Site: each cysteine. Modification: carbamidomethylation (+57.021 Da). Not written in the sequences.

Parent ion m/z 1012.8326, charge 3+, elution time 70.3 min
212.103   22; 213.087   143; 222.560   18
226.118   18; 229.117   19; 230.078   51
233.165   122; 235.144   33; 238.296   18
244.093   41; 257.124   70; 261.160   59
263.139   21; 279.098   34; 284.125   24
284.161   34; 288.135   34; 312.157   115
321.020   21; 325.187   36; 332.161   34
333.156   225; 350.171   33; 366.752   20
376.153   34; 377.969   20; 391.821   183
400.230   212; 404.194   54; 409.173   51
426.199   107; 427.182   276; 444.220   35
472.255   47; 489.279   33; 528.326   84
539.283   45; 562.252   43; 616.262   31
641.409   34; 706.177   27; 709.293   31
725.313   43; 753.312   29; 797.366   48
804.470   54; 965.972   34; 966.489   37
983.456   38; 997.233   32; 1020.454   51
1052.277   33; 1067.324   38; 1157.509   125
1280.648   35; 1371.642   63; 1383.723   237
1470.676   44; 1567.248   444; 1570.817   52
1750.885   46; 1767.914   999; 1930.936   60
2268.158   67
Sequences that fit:
1. GQFIAPDVDYYPTWSESYLYLKPQR - 0.90
Modifications: none
Molecular formula: C144H202N32O41
Calculated mass: 3035.4705 Da
Precursor mass error: +1.8 ppm
Cleavages seen: 7 of 24
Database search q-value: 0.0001
Order not fixed by the main ion series: G1-F3, I4-Y11, P12-W14, S15-L19, P23-R25
Identified fragments: [(284.125, "APD internal"), (312.157, "PDV internal"), (333.156, "b3"), (400.230, "y3"), (427.182, "PDVD internal"), (528.326, "y4"), (641.409, "y5"), (753.312, "PDVDYY internal"), (804.470, "y6"), (1383.723, "y11"), (1750.885, "y14-NH3"), (1767.914, "y14")]

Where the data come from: Sample source (organism): Schistosoma mansoni. Sample details: material: esophageal fragment; time: adult, 45 days after mouse infection. Protease: trypsin.